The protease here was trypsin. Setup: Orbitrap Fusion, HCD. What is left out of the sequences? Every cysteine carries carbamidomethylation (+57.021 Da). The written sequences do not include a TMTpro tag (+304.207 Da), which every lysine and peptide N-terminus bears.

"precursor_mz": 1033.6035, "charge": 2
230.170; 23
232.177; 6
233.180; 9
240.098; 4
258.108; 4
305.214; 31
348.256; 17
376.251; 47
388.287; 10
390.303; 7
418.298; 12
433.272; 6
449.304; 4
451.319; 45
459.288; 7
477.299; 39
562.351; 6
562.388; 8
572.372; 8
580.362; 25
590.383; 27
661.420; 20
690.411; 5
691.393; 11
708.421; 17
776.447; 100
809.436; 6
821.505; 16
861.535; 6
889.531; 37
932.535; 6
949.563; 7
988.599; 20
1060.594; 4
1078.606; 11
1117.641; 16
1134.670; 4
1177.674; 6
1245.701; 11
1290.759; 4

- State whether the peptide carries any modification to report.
  Modifications to report: none.

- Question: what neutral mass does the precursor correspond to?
  The calculation (m/z − 1.00728) × 2 returns 2065.192 Da.

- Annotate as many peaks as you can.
  451.32 is y1 | 580.36 is y2 | 708.42 is y3 | 821.51 is y4 | 949.56 is y5 | 1078.61 is y6 | 1177.67 is y7 | 1290.76 is y8 | 376.25 is b1 | 477.30 is b2 | 590.38 is b3 | 661.42 is b4 | 776.45 is b5 | 889.53 is b6 | 988.60 is b7 | 1117.64 is b8 | 1245.70 is b9 | 562.35 is y2-18 | 690.41 is y3-18 | 691.39 is y3-17 | 932.54 is y5-17 | 1060.59 is y6-18 | 459.29 is b2-18 | 572.37 is b3-18 | 348.26 is a1 | 449.30 is a2 | 562.39 is a3 | 861.54 is a6 | 240.10 is internal-EQ-18 | 258.11 is internal-EQ | 305.21 is whole tag

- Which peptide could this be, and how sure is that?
  ATLADIVEQLQEK
Conf.: confident, 99%

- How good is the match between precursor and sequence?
  The calculated m/z is 1033.6031, so the error is +0.4 ppm.

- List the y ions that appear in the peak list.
  y1, y2, y3, y4, y5, y6, y7 and y8.

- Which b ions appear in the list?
  b1, b2, b3, b4, b5, b6, b7, b8 and b9.